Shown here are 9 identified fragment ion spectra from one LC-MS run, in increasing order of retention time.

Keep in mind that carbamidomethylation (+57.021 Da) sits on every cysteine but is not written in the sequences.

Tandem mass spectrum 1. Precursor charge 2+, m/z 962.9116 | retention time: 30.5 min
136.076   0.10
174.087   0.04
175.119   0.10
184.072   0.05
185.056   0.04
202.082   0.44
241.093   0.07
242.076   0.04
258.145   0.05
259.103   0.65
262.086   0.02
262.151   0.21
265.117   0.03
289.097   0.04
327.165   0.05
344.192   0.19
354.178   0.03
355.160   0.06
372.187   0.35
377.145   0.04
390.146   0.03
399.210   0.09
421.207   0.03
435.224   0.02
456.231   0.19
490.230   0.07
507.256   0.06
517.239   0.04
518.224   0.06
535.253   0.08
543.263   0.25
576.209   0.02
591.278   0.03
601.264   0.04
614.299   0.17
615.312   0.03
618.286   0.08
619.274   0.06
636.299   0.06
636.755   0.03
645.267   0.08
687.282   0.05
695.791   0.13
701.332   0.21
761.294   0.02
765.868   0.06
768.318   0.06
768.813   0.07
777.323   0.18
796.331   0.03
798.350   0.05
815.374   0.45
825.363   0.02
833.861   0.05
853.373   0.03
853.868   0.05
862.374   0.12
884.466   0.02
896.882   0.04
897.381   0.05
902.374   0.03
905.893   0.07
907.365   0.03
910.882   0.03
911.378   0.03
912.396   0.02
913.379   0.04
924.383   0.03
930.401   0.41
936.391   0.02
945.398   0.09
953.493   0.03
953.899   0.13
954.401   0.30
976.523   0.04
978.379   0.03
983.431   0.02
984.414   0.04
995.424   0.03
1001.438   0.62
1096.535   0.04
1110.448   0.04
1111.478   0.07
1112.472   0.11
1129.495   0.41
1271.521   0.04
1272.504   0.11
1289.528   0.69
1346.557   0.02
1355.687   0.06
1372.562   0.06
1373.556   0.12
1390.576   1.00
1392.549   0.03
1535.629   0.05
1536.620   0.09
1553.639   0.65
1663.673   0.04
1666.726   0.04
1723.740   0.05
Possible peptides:
* NSGLYTCQAN[+0.9840]NSASGHSR [99%]
Calculated monoisotopic mass: 1923.8130 Da; Bond coverage: 17 of 17; Protein: Cell adhesion molecule CEACAM5 (CEACAM5, P06731); Organism: Homo sapiens
Peak annotations: 136.076 is imm. Y; 174.087 is a(2); 175.119 is y(1); 184.072 is b(2)-H2O; 185.056 is b(2)-NH3; 202.082 is b(2); 241.093 is b(3)-H2O; 242.076 is b(3)-NH3; 258.145 is internal SGL; 259.103 is b(3); 262.086 is internal TC; 262.151 is y(2); 265.117 is internal YT; 289.097 is internal CQ; 344.192 is a(4); 354.178 is b(4)-H2O; 355.160 is b(4)-NH3; 372.187 is b(4); 390.146 is internal TCQ; 399.210 is y(3); 421.207 is internal SGLY; 435.224 is internal GLYT; 456.231 is y(4); 507.256 is a(5); 517.239 is b(5)-H2O; 518.224 is b(5)-NH3; 535.253 is b(5); 543.263 is y(5); 614.299 is y(6); 618.286 is b(6)-H2O; 619.274 is b(6)-NH3; 636.299 is b(6); 636.755 is y(12)-NH3²⁺; 645.267 is y(12)²⁺; 687.282 is y(13)-NH3²⁺; 695.791 is y(13)²⁺; 701.332 is y(7); 768.318 is y(14)-H2O²⁺; 768.813 is y(14)-NH3²⁺; 777.323 is y(14)²⁺; 796.331 is b(7); 798.350 is y(8)-NH3; 815.374 is y(8); 833.861 is y(15)²⁺; 853.373 is y(16)-H2O²⁺; 853.868 is y(16)-NH3²⁺; 862.374 is y(16)²⁺; 896.882 is y(17)-H2O²⁺; 897.381 is y(17)-NH3²⁺; 905.893 is y(17)²⁺; 907.365 is b(8)-NH3; 912.396 is y(9)-H2O; 913.379 is y(9)-NH3; 924.383 is b(8); 930.401 is y(9); 953.899 is precursor-H2O²⁺; 954.401 is precursor-NH3²⁺; 983.431 is y(10)-H2O; 984.414 is y(10)-NH3; 995.424 is b(9); 1001.438 is y(10); 1110.448 is b(10); 1111.478 is y(11)-H2O; 1112.472 is y(11)-NH3; 1129.495 is y(11); 1271.521 is y(12)-H2O; 1272.504 is y(12)-NH3; 1289.528 is y(12); 1372.562 is y(13)-H2O; 1373.556 is y(13)-NH3; 1390.576 is y(13); 1535.629 is y(14)-H2O; 1536.620 is y(14)-NH3; 1553.639 is y(14); 1663.673 is b(16); 1666.726 is y(15); 1723.740 is y(16)

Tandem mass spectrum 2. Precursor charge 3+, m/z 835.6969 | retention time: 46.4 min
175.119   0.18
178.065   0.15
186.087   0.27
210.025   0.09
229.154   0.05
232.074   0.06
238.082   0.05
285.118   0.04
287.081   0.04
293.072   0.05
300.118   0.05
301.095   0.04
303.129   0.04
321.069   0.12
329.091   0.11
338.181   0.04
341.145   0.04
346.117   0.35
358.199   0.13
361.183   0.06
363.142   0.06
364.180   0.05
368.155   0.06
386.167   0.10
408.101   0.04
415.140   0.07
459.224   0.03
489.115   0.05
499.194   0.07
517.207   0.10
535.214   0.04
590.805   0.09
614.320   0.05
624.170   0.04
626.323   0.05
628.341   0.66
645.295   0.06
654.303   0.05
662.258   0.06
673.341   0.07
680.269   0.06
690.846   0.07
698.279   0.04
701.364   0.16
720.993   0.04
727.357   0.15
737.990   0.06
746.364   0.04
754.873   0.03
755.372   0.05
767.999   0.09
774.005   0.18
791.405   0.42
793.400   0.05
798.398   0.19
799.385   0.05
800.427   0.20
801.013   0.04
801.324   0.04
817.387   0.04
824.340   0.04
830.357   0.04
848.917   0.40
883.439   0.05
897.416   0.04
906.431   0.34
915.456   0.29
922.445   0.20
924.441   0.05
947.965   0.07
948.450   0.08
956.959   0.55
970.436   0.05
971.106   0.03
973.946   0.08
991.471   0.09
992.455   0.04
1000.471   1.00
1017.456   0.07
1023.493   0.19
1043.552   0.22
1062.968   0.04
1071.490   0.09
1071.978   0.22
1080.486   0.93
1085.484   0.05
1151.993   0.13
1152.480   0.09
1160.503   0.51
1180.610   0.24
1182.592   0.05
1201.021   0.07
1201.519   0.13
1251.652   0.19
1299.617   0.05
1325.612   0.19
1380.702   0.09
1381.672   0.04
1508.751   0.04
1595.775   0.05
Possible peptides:
* NACCSTN[+0.9840]TSQEAHKDVSYLYR [99%]
Calculated monoisotopic mass: 2504.0696 Da; Bond coverage: 18 of 20; Protein: Folate receptor alpha (FOLR1, P15328); Organism: Homo sapiens
Peak annotations: 175.119 is y(1); 186.087 is b(2); 232.074 is internal AC; 293.072 is internal CC-CO; 321.069 is internal CC; 329.091 is b(3)-NH3; 338.181 is y(2); 346.117 is b(3); 408.101 is internal CCS; 489.115 is b(4)-NH3; 590.805 is y(9)²⁺; 614.320 is y(4); 626.323 is y(10)²⁺; 690.846 is y(11)²⁺; 701.364 is y(5); 746.364 is y(12)-NH3²⁺; 754.873 is y(12)²⁺; 755.372 is y(12)²⁺ 13C; 774.005 is y(19)³⁺; 798.398 is y(13)²⁺; 800.427 is y(6); 848.917 is y(14)²⁺; 897.416 is y(15)-H2O²⁺; 906.431 is y(15)²⁺; 915.456 is y(7); 948.450 is y(16)-NH3²⁺; 956.959 is y(16)²⁺; 991.471 is y(17)-H2O²⁺; 1000.471 is y(17)²⁺; 1043.552 is y(8); 1071.490 is y(18)-H2O²⁺; 1071.978 is y(18)-NH3²⁺; 1080.486 is y(18)²⁺; 1151.993 is y(19)-NH3²⁺; 1160.503 is y(19)²⁺; 1180.610 is y(9); 1251.652 is y(10); 1380.702 is y(11); 1508.751 is y(12); 1595.775 is y(13)

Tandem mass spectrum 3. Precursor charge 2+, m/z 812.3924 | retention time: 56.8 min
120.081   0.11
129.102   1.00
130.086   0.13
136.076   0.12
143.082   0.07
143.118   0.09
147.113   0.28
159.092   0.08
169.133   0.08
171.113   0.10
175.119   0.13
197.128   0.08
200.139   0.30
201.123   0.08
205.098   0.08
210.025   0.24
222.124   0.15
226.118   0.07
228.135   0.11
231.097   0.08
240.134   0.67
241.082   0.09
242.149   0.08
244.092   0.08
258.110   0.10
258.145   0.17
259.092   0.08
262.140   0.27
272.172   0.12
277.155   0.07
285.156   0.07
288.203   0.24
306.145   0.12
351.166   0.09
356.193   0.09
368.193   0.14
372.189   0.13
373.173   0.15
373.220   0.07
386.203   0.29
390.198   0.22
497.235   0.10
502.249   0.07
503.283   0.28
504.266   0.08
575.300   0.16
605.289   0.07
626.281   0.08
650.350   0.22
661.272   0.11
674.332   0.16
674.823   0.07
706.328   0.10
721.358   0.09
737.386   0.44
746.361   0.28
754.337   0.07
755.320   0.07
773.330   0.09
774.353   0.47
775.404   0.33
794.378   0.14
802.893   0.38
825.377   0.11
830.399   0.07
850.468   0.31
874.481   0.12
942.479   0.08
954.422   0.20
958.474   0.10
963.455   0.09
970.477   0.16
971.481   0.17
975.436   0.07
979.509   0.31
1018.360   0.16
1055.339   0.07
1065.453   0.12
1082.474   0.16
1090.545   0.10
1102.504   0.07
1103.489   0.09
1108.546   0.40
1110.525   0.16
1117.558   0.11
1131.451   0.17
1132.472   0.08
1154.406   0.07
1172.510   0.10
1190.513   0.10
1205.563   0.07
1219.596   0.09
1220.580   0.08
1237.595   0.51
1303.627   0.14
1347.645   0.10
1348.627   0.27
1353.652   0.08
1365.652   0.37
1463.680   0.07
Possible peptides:
* EKQEEELSFLQDK at M+1 [90%]
Calculated monoisotopic mass: 1621.7835 Da; Bond coverage: 11 of 12; Protein: Periplakin (PPL, O60437); Organism: Homo sapiens
Peak annotations: 120.081 is imm. F; 129.102 is y(1)-H2O; 130.086 is y(1)-NH3; 147.113 is y(1); 201.123 is internal LS; 231.097 is internal EE-CO; 240.134 is b(2)-H2O; 241.082 is internal EE-H2O; 242.149 is internal LQ; 244.092 is internal QD; 258.110 is internal QE; 258.145 is b(2); 259.092 is internal EE; 262.140 is y(2); 368.193 is b(3)-H2O; 372.189 is y(3)-H2O; 373.173 is y(3)-NH3; 386.203 is b(3); 390.198 is y(3); 497.235 is b(4)-H2O; 503.283 is y(4); 626.281 is b(5)-H2O; 650.350 is y(5); 674.823 is y(11)-NH3²⁺; 737.386 is y(6); 755.320 is b(6)-H2O; 773.330 is b(6); 802.893 is precursor-H2O²⁺; 850.468 is y(7); 979.509 is y(8); 1090.545 is y(9)-H2O; 1102.504 is b(9)-H2O; 1103.489 is b(9)-NH3; 1108.546 is y(9); 1237.595 is y(10); 1347.645 is y(11)-H2O; 1348.627 is y(11)-NH3; 1365.652 is y(11)

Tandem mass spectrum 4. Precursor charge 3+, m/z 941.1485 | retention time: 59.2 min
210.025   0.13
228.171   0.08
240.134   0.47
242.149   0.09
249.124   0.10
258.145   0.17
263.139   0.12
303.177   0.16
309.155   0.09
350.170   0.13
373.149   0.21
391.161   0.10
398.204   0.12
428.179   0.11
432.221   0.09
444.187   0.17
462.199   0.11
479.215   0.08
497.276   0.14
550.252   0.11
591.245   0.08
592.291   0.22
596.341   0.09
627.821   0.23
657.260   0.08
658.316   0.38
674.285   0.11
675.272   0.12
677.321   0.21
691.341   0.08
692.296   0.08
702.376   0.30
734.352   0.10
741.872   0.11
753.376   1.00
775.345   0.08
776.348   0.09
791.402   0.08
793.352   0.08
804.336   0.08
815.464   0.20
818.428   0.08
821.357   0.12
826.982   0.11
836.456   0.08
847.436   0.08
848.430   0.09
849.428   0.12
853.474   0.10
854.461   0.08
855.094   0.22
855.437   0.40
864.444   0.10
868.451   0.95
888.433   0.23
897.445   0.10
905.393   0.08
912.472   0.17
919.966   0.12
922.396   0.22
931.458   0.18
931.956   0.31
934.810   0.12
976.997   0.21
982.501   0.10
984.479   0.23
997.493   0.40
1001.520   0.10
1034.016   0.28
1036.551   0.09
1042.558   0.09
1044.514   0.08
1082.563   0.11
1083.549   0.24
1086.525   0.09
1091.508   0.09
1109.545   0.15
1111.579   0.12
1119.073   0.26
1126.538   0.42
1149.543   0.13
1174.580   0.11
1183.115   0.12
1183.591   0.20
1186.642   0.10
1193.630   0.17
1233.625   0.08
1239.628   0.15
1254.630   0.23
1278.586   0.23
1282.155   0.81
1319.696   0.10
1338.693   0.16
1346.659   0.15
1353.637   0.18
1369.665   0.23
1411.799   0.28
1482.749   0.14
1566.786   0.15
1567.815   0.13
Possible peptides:
* KEPTQAVVEEQVLDKEEPLPEEQR at M+1 [90%]
Calculated monoisotopic mass: 2819.4189 Da; Bond coverage: 20 of 23; Protein: Band 4.1-like protein 2 (EPB41L2, O43491); Organism: Homo sapiens
Peak annotations: 240.134 is b(2)-H2O; 258.145 is b(2); 303.177 is y(2); 398.204 is internal PTQA; 432.221 is y(3); 596.341 is internal PTQAVV; 627.821 is y(10)²⁺; 658.316 is y(5); 741.872 is y(12)²⁺; 753.376 is y(6)-H2O; 791.402 is y(13)²⁺; 836.456 is b(8)-NH3; 853.474 is b(8); 855.437 is y(14)²⁺; 868.451 is y(7); 912.472 is b(16)²⁺; 919.966 is y(15)²⁺; 934.810 is precursor-H2O³⁺; 976.997 is b(17)²⁺; 984.479 is y(16)²⁺; 997.493 is y(8); 1034.016 is y(17)²⁺; 1083.549 is y(18)²⁺; 1111.579 is b(10); 1119.073 is y(19)²⁺; 1126.538 is y(9); 1174.580 is y(20)-NH3²⁺; 1183.115 is y(20)²⁺; 1233.625 is y(21)²⁺; 1239.628 is b(11); 1254.630 is y(10); 1282.155 is y(22)²⁺; 1338.693 is b(12); 1346.659 is y(23)²⁺; 1369.665 is y(11); 1482.749 is y(12); 1566.786 is b(14)

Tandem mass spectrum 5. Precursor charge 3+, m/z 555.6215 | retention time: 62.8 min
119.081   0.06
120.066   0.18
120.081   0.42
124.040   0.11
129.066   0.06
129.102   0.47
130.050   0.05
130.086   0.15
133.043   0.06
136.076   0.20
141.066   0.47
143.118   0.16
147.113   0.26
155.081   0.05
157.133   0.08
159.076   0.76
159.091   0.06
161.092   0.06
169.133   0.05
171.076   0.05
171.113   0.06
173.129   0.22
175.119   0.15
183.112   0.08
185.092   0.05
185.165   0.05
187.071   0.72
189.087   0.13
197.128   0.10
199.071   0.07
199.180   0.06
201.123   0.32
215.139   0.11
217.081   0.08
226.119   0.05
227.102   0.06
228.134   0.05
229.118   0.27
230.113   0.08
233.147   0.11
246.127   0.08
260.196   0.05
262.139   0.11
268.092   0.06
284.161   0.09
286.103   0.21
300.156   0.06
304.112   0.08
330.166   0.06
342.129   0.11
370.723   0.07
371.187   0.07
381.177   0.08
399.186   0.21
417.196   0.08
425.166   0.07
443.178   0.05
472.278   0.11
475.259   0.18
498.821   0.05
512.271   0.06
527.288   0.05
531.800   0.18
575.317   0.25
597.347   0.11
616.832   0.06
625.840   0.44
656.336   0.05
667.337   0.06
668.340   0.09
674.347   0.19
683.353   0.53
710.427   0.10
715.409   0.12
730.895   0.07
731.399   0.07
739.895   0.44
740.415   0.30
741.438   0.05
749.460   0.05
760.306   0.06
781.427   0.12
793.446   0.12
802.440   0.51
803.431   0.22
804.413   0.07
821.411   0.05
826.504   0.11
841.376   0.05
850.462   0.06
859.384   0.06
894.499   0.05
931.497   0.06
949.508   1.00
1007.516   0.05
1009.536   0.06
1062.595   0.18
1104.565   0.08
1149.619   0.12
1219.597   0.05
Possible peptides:
* GELN[+0.9840]TSIFSSRPIDK [99%]
Calculated monoisotopic mass: 1663.8417 Da; Bond coverage: 12 of 14; Protein: Prenylcysteine oxidase 1 (PCYOX1, Q9UHG3); Organism: Homo sapiens
Peak annotations: 120.081 is imm. F; 129.102 is y(1)-H2O; 130.086 is y(1)-NH3; 147.113 is y(1); 159.076 is a(2); 161.092 is internal TS-CO; 171.076 is internal TS-H2O; 173.129 is internal SI-CO; 183.112 is internal SI-H2O; 187.071 is b(2); 189.087 is internal TS; 199.071 is internal N[+0.9840]T-H2O; 201.123 is internal SI; 217.081 is internal N[+0.9840]T; 229.118 is internal LN[+0.9840]; 262.139 is y(2); 286.103 is internal N[+0.9840]TS-H2O; 300.156 is b(3); 304.112 is internal N[+0.9840]TS; 330.166 is internal LN[+0.9840]T; 417.196 is internal LN[+0.9840]TS; 472.278 is y(4); 475.259 is y(8)²⁺; 531.800 is y(9)²⁺; 575.317 is y(10)²⁺; 616.832 is y(11)-H2O²⁺; 625.840 is y(11)²⁺; 674.347 is y(12)-H2O²⁺; 683.353 is y(12)²⁺; 715.409 is y(6); 730.895 is y(13)-H2O²⁺; 731.399 is y(13)-H2O²⁺ 13C; 739.895 is y(13)²⁺; 802.440 is y(7); 804.413 is y(14)²⁺; 931.497 is y(8)-H2O; 949.508 is y(8); 1062.595 is y(9); 1149.619 is y(10)

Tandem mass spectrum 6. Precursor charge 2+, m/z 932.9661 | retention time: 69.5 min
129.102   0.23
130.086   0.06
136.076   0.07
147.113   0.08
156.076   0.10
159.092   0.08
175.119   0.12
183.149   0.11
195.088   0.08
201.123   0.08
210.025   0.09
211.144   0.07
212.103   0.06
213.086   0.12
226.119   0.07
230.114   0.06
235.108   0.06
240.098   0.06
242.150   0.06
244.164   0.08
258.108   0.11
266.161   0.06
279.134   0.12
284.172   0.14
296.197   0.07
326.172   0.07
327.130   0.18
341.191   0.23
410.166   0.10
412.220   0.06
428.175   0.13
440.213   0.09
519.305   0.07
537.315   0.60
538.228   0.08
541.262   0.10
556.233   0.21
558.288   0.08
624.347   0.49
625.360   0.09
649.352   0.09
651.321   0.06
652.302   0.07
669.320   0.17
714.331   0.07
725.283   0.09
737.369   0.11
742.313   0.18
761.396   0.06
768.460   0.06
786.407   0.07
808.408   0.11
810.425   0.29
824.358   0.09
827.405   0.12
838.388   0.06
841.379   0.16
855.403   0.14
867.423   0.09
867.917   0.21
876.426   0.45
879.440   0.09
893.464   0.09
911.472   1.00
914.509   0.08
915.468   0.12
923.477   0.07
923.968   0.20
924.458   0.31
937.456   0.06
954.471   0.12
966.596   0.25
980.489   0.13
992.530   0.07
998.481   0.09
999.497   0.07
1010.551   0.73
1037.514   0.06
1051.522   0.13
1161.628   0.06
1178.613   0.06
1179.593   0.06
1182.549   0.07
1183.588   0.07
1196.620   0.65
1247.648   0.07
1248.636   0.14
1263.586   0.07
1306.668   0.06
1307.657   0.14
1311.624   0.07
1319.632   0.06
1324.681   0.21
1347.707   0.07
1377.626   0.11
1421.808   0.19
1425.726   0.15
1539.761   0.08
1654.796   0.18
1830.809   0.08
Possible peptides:
* IPN[+0.9840]NTQWVTWSPVGHK [95%]
Calculated monoisotopic mass: 1863.9268 Da; Bond coverage: 14 of 15; Protein: Dipeptidyl peptidase 4 (DPP4, P27487); Organism: Homo sapiens
Peak annotations: 129.102 is y(1)-H2O; 130.086 is y(1)-NH3; 147.113 is y(1); 159.092 is imm. W; 183.149 is a(2); 195.088 is internal GH; 201.123 is internal VT; 211.144 is b(2); 212.103 is internal TQ-H2O; 213.086 is internal PN[+0.9840]; 230.114 is internal TQ; 266.161 is y(2)-H2O; 284.172 is y(2); 326.172 is b(3); 327.130 is internal PN[+0.9840]N; 341.191 is y(3); 412.220 is a(4); 428.175 is internal PN[+0.9840]NT; 440.213 is b(4); 537.315 is y(5); 541.262 is b(5); 556.233 is internal PN[+0.9840]NTQ; 624.347 is y(6); 669.320 is b(6); 742.313 is internal PN[+0.9840]NTQW; 810.425 is y(7); 827.405 is a(7); 855.403 is b(7); 867.423 is y(15)-H2O²⁺; 867.917 is y(15)-NH3²⁺; 876.426 is y(15)²⁺; 893.464 is y(8)-H2O; 911.472 is y(8); 923.968 is precursor-H2O²⁺; 924.458 is precursor-NH3²⁺; 954.471 is b(8); 992.530 is y(9)-H2O; 1010.551 is y(9); 1037.514 is b(9)-H2O; 1178.613 is y(10)-H2O; 1179.593 is y(10)-NH3; 1196.620 is y(10); 1306.668 is y(11)-H2O; 1307.657 is y(11)-NH3; 1324.681 is y(11); 1425.726 is y(12); 1539.761 is y(13); 1654.796 is y(14)

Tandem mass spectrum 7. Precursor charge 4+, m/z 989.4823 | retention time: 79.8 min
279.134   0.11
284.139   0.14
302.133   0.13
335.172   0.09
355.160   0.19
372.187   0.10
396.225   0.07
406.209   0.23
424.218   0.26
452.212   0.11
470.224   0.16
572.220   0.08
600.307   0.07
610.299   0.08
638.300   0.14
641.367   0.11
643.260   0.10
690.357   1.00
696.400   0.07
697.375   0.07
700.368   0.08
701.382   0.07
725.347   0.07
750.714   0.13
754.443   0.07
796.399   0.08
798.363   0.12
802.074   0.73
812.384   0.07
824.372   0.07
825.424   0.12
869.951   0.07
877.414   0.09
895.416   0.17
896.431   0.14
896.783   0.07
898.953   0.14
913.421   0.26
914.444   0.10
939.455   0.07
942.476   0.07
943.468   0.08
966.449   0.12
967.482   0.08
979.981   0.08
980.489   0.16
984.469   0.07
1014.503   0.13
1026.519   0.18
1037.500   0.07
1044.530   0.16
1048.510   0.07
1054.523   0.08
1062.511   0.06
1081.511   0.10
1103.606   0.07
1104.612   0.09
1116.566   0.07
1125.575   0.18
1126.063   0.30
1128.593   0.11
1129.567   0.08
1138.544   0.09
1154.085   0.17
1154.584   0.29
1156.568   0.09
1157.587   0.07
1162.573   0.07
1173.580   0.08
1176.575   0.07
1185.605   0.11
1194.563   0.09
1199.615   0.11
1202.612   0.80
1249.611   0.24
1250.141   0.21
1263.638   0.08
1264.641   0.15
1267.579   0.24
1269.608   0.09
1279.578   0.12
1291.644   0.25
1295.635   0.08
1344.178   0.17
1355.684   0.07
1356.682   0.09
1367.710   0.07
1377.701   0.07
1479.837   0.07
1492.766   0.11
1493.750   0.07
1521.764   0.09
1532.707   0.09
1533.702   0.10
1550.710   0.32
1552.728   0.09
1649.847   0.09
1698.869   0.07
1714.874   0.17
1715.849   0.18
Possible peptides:
* TEAPAPASSTPQEPWPGPTAPSPTSRPPWAVDPAFAER at M+1 [90%]
Calculated monoisotopic mass: 3952.9020 Da; Bond coverage: 16 of 37; Protein: PDZ and LIM domain protein 7 (PDLIM7, Q9NR12); Organism: Homo sapiens
Peak annotations: 284.139 is internal PW; 302.133 is b(3); 355.160 is internal PQE; 424.218 is internal PAPAS; 452.212 is b(5)-H2O; 470.224 is b(5); 690.357 is y(6); 725.347 is b(8); 750.714 is y(21)³⁺; 802.074 is y(23)³⁺; 812.384 is b(9); 895.416 is b(10)-H2O; 898.953 is y(16)²⁺; 913.421 is b(10); 939.455 is y(26)³⁺; 942.476 is y(17)²⁺; 1014.503 is y(28)³⁺; 1026.519 is y(19)²⁺; 1116.566 is y(21)-H2O²⁺; 1125.575 is y(21)²⁺; 1138.544 is b(12); 1154.085 is y(22)²⁺; 1154.584 is y(22)²⁺ 13C; 1202.612 is y(23)²⁺; 1267.579 is b(13); 1295.635 is y(24)²⁺; 1344.178 is y(25)²⁺; 1355.684 is y(12); 1356.682 is y(12) 13C; 1493.750 is y(13)-H2O; 1532.707 is b(15)-H2O; 1533.702 is b(15)-NH3; 1550.710 is b(15)

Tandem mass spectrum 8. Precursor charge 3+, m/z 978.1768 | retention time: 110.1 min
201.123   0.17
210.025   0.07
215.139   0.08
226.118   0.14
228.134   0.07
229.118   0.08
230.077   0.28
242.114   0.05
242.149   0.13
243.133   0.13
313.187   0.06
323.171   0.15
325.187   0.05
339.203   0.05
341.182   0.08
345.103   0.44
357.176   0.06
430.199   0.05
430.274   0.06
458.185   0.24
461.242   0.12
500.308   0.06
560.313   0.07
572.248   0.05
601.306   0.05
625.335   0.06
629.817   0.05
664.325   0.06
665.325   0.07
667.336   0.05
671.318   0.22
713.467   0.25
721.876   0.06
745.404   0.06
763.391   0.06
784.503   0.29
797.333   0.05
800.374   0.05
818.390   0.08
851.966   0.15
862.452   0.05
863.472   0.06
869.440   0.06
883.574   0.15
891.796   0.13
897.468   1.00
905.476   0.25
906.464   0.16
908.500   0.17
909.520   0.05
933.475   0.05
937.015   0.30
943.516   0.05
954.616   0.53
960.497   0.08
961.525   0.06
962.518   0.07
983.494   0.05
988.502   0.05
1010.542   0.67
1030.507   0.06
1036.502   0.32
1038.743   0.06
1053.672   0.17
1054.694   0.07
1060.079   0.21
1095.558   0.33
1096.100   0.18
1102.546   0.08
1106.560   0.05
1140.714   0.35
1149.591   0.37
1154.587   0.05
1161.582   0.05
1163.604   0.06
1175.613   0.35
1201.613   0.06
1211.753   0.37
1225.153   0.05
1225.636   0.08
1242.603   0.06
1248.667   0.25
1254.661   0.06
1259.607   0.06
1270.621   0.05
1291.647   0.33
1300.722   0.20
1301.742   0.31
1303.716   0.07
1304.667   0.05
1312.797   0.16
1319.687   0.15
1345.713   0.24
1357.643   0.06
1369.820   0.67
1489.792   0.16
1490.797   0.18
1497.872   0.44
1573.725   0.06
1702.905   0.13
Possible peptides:
* LEPGSVCAVFGLGGVGLAVIMGCKVAGASR [99%]
Calculated monoisotopic mass: 2931.5133 Da; Bond coverage: 16 of 29; Protein: Alcohol dehydrogenase class-3 (ADH5, P11766); Organism: Homo sapiens
Peak annotations: 215.139 is a(2); 228.134 is internal GLG; 242.114 is internal PGS; 242.149 is internal GLA; 243.133 is b(2); 341.182 is internal PGSV; 461.242 is y(5); 560.313 is y(6); 572.248 is internal PGSVCA; 745.404 is y(15)²⁺; 851.966 is y(18)²⁺; 897.468 is y(28)³⁺; 905.476 is y(9); 908.500 is y(19)²⁺; 937.015 is y(20)²⁺; 1010.542 is y(21)²⁺; 1036.502 is y(10); 1060.079 is y(22)²⁺; 1149.591 is y(11); 1175.613 is y(24)²⁺; 1225.153 is y(25)²⁺; 1248.667 is y(12); 1291.647 is b(27)-H2O²⁺; 1319.687 is y(13); 1345.713 is y(28)²⁺; 1489.792 is y(15); 1490.797 is y(15) 13C; 1702.905 is y(18)
Likely interfering peptide: NDDIQGTASVAVAGLLAALR (2+, m/z 978.03): 230.077 is b(2); 345.103 is b(3); 430.274 is y(4); 458.185 is b(4); 713.467 is y(7); 784.503 is y(8); 883.574 is y(9); 954.616 is y(10); 1053.672 is y(11); 1140.714 is y(12); 1211.753 is y(13); 1242.603 is b(13); 1312.797 is y(14); 1369.820 is y(15); 1497.872 is y(16)

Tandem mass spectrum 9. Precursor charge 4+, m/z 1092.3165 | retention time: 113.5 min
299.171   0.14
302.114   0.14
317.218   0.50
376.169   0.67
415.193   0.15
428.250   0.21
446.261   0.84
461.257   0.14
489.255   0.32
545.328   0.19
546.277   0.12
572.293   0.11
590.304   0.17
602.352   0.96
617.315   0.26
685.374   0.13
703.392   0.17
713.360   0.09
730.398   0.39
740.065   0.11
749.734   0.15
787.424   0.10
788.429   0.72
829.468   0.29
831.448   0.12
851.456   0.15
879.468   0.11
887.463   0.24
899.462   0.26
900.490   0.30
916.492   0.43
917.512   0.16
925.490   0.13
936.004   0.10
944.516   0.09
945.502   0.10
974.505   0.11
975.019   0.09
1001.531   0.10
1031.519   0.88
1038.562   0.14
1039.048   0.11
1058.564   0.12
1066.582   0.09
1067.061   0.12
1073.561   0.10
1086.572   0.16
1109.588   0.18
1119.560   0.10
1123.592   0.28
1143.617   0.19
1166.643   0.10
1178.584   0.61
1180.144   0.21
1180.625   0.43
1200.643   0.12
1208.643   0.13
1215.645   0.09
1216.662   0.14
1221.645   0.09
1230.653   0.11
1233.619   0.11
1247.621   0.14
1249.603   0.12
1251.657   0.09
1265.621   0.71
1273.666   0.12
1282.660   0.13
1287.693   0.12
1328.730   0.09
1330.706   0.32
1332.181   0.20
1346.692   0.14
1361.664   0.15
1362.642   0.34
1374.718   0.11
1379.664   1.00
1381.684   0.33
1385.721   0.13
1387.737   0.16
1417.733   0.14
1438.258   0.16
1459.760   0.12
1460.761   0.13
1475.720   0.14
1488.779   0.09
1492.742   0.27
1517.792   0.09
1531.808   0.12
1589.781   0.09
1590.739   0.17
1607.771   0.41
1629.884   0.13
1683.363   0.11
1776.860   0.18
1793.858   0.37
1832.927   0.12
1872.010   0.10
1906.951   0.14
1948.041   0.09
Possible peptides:
* LTPFMLGALVAMYEHKIFVQGIIWDINSFDQWGVELGK [99%]
Calculated monoisotopic mass: 4365.2370 Da; Bond coverage: 20 of 37; Protein: Glucose-6-phosphate isomerase (GPI, P06744); Organism: Homo sapiens
Peak annotations: 299.171 is internal QGI; 302.114 is internal WD; 317.218 is y(3); 376.169 is internal PFM; 428.250 is y(4)-H2O; 446.261 is y(4); 489.255 is internal PFML; 545.328 is y(5); 546.277 is internal PFMLG; 572.293 is b(5)-H2O; 590.304 is b(5); 602.352 is y(6); 617.315 is internal PFMLGA; 685.374 is b(6)-H2O; 703.392 is b(6); 788.429 is y(7); 831.448 is b(8); 899.462 is y(8)-NH3; 916.492 is y(8); 944.516 is b(9); 1031.519 is y(9); 1178.584 is y(10); 1221.645 is b(22)-H2O²⁺; 1230.653 is b(22)²⁺; 1247.621 is y(11)-H2O; 1265.621 is y(11); 1273.666 is y(22)-H2O²⁺; 1282.660 is y(22)²⁺; 1346.692 is y(23)²⁺; 1361.664 is y(12)-H2O; 1362.642 is y(12)-NH3; 1379.664 is y(12); 1475.720 is y(13)-NH3; 1492.742 is y(13); 1589.781 is y(14)-H2O; 1590.739 is y(14)-NH3; 1607.771 is y(14); 1793.858 is y(15); 1906.951 is y(16)

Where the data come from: The origin of the sample is Homo sapiens. Recorded for this sample: material: lung tissue; clinical group: lung adenocarcinoma tumor; method: nanoLC-MS/MS, Q Exactive Plus, data-dependent, label-free. The digesting enzyme was trypsin. The peptide ions were fragmented by HCD.